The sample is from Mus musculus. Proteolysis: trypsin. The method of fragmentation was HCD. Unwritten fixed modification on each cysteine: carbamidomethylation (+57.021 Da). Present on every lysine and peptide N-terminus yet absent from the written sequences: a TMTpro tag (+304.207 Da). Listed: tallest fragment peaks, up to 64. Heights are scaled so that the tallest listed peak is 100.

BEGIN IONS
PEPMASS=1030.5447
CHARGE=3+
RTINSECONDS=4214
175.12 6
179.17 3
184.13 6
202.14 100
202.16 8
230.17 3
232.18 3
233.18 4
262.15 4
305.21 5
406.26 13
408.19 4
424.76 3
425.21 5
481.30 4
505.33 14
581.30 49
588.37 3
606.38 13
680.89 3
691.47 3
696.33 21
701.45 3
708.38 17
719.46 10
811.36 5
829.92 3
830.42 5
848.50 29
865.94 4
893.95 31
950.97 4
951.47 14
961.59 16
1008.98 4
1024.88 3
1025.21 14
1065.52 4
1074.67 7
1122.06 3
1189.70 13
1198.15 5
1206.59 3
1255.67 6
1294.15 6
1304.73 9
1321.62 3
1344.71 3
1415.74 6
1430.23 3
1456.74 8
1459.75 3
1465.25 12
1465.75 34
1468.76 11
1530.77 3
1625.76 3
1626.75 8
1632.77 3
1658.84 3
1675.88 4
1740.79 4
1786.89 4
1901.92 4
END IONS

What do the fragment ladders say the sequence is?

Charge 3+ and m/z 1030.5447 put the neutral mass of the precursor at 3088.612 Da.

Reading from the C-terminal end, the y series starts at water plus a proton (19.018):
y1 175.12: +156.10 = R
y2 262.15: +87.03 = S
y3 425.21: +163.06 = Y
y? 581.30: +156.09 = perhaps R, or G + V (order unknown)
y? 696.33: +115.03 = D
y? 811.36: +115.03 = perhaps D
y? 1344.71: +533.35 = perhaps K(+304.21) + T (order unknown)
y? 1415.74: +71.03 = A
y? 1530.77: +115.03 = D
y? 1658.84: +128.07 = perhaps Q, or A + G (order unknown)
y? 1786.89: +128.05 = perhaps Q, or A + G (order unknown)
Whole peptide (MH+) minus the last y ion: 1302.73 = an open gap

b ions in order from the N-terminus, measured from a proton (1.007):
b1 406.26: +405.25 = T with the terminal +304.21
b2 505.33: +99.07 = V
b3 606.38: +101.05 = T
b4 719.46: +113.08 = L/I
b5 848.50: +129.04 = E
b6 961.59: +113.09 = L/I
b7 1074.67: +113.08 = L/I
b8 1189.70: +115.03 = D

Between the cleavages of b 1189.70 and y 1786.89, by the precursor mass: 114.04 = N

Together the steps give TVTLELLDN(128.05 Da)(128.07 Da)DA(533.35 Da)(115.03 Da)D(156.09 Da)YSR, with each open stretch written as its mass. I and L are not distinguished.

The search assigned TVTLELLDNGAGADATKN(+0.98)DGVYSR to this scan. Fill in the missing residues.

The gap of 128.05 is GA, calculated 128.059.
The gap of 128.07 is GA, calculated 128.059.
The gap of 533.35 is TK(+304.21), calculated 533.350.
The gap of 115.03 is N(+0.98), calculated 115.027.
The gap of 156.09 is GV, calculated 156.090.
Its calculated mass is 3088.617 Da, and the precursor gives 3088.612.

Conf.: 99%
Marked peaks:
| m/z | ion |
|---|---|
| 175.12 | y1 |
| 262.15 | y2 |
| 305.21 | intact tag |
| 406.26 | b1 |
| 408.19 | y3-NH3 |
| 425.21 | y3 |
| 505.33 | b2 |
| 581.30 | y5 |
| 588.37 | b3-H2O |
| 606.38 | b3 |
| 691.47 | a4 |
| 696.33 | y6 |
| 701.45 | b4-H2O |
| 708.38 | y10++ |
| 719.46 | b4 |
| 811.36 | y7 |
| 829.92 | y13++ |
| 830.42 | y13++ isotope |
| 848.50 | b5 |
| 893.95 | y15++ |
| 950.97 | y16++ |
| 961.59 | b6 |
| 1024.88 | parent-NH3+++ |
| 1074.67 | b7 |
| 1189.70 | b8 |
| 1344.71 | y9 |
| 1415.74 | y10 |
| 1530.77 | y11 |
| 1658.84 | y13 |
| 1786.89 | y15 |